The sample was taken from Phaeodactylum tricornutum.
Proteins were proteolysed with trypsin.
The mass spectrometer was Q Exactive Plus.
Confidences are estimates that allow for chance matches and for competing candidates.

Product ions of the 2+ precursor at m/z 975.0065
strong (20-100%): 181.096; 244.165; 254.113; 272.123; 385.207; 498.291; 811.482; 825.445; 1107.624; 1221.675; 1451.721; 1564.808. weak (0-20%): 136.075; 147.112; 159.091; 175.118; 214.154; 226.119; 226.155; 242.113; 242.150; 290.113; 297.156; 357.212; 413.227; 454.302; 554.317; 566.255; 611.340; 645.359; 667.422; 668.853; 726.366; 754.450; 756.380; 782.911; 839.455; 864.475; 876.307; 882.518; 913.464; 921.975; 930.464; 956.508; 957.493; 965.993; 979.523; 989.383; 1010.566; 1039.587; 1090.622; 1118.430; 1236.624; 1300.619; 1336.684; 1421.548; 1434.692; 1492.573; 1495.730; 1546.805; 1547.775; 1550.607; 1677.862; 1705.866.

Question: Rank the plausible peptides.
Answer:
  (ac)-TQIIDDNPQAGSGRPLPK, probability 99%

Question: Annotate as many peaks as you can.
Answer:
| m/z | ion |
|---|---|
| 147.112 | y1 |
| 214.154 | QI-CO internal |
| 226.119 | PQ internal |
| 226.155 | y2-H2O |
| 242.150 | QI internal |
| 244.165 | y2 |
| 254.113 | b2-H2O |
| 272.123 | b2 |
| 297.156 | PQA internal |
| 357.212 | a3 |
| 385.207 | b3 |
| 454.302 | y4 |
| 498.291 | b4 |
| 554.317 | y11^2 |
| 611.340 | y12^2 |
| 667.422 | y6 |
| 668.853 | y13^2 |
| 726.366 | y14^2 |
| 754.450 | y7 |
| 782.911 | y15^2 |
| 811.482 | y8 |
| 839.455 | y16^2 |
| 882.518 | y9 |
| 965.993 | precursor-H2O^2 |
| 1010.566 | y10 |
| 1090.622 | y11-NH3 |
| 1107.624 | y11 |
| 1221.675 | y12 |
| 1336.684 | y13 |
| 1434.692 | y14-NH3 |
| 1451.721 | y14 |
| 1495.730 | b14 |
| 1546.805 | y15-H2O |
| 1547.775 | y15-NH3 |
| 1564.808 | y15 |
| 1677.862 | y16 |
| 1705.866 | b16 |

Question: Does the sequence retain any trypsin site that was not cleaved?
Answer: Missed cleavages: none.

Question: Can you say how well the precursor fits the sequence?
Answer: With a calculated m/z of 975.0080, the error comes to -1.5 ppm.

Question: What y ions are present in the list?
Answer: y1, y2, y4, y6, y7, y8, y9, y10, y11, y12, y13, y14, y15 and y16.